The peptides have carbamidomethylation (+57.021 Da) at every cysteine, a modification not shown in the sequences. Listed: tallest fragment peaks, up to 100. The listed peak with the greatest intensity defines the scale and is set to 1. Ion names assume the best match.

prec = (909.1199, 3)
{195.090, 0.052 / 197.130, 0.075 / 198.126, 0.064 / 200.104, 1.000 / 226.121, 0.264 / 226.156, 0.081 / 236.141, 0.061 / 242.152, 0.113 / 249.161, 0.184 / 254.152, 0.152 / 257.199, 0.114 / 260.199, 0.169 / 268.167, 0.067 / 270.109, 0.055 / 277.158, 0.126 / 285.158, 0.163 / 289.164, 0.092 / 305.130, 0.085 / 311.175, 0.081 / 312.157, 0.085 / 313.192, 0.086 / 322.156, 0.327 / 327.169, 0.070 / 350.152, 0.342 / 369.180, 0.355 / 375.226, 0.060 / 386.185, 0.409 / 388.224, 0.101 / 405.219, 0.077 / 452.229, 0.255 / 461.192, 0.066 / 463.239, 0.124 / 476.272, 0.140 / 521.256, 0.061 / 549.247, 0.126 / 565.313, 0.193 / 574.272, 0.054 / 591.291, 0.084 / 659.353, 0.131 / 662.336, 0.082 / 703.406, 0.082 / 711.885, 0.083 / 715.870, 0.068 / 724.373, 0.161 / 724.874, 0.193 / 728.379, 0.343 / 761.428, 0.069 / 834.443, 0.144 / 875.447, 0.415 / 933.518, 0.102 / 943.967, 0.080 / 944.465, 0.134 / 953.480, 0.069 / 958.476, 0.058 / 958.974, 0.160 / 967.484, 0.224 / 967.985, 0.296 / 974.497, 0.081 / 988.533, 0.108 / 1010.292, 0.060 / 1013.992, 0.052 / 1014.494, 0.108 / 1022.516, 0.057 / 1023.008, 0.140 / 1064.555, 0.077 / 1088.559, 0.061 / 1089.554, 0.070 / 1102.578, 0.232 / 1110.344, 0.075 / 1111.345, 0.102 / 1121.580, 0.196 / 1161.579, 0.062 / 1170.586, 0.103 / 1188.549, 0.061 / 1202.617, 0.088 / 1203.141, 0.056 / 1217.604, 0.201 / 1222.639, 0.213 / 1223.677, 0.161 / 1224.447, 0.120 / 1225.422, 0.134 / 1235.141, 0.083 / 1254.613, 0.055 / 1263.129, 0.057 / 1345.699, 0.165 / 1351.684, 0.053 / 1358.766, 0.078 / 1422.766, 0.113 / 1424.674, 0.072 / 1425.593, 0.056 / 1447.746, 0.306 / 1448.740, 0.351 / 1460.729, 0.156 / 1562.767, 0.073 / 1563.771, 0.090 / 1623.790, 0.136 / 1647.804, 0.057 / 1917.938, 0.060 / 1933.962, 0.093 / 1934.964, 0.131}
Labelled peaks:
- 289.16: y2
- 452.23: y3
- 565.31: y4
- 728.38: y5
- 875.45: y6
- 988.53: y7
- 1217.60: y9
- 1345.70: y10
- 1460.73: y11
- 1170.59: y18(2+)
- 200.10: b2
- 386.19: b3
- 549.25: b4
- 662.34: b5
- 1102.58: b9
- 1623.79: b13
- 1161.58: y18-H2O(2+)
- 521.26: a4
- 313.19: P(ox)AK internal
- 405.22: YLQ internal
- 463.24: WYL internal
Interpretation: AQWYLQP(ox)AKYDKDNLFYIYNR
Reliability: more likely than not, 65%
Lower-ranked matches: n/a
Observed mass: 2724.338 Da

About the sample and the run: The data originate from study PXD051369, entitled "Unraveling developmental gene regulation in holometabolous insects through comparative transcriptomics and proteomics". The sample was sourced from Bombyx mori. Sample details: material: whole animal; time: egg, freshly laid (white); stage: egg. Digestion protease: trypsin. Measured on Orbitrap Exploris 480 (HCD).